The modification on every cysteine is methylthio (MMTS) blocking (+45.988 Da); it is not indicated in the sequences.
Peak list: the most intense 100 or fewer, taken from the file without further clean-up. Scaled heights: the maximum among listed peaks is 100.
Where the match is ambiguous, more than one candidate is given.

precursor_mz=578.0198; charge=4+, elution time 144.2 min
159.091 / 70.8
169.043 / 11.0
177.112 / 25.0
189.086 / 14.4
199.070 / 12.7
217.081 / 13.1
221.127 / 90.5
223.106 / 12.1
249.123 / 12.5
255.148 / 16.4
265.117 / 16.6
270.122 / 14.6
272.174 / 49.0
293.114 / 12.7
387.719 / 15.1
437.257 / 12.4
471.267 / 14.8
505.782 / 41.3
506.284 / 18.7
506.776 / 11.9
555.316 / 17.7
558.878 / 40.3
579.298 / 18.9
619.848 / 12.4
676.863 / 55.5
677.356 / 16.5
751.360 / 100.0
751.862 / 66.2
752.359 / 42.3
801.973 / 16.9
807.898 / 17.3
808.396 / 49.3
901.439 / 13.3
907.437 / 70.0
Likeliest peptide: ESYEWLCDQVHVFRPAQR
Confidence: almost certain
Close rivals: none
Monoisotopic mass: 2308.0517 Da | Precursor error: -0.7 ppm | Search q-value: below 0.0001 | Source protein: Glutamine--tRNA ligase (GLN4, P13188) | Species: Saccharomyces cerevisiae | Stretches of unproven order: E1-S2, Y3-W5, D8-Q9, F13-R14, P15-R18
Fragment assignments:
Imm-W: 159.091
a2: 189.086
b2-H2O: 199.070
b2: 217.081
int. YE-CO: 265.117
int. YE: 293.114
y6++: 387.719
y7++: 437.257
y4: 471.267
y8++: 505.782
y8++ M+1: 506.284
y9++: 555.316
y11++: 676.863
y12++: 751.360
y12++ M+1: 751.862
y12++ M+2: 752.359
y13++: 807.898

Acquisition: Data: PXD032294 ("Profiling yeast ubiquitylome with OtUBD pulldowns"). Derived from Saccharomyces cerevisiae. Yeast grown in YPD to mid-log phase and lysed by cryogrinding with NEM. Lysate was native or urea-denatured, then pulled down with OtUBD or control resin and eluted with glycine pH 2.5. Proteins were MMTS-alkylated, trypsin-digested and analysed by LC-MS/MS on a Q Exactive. Sample conditions: material: whole cell lysate, affinity pulldown eluate; medium: YPD; time: mid-exponential phase. Enzyme: trypsin. Acquired on Q Exactive.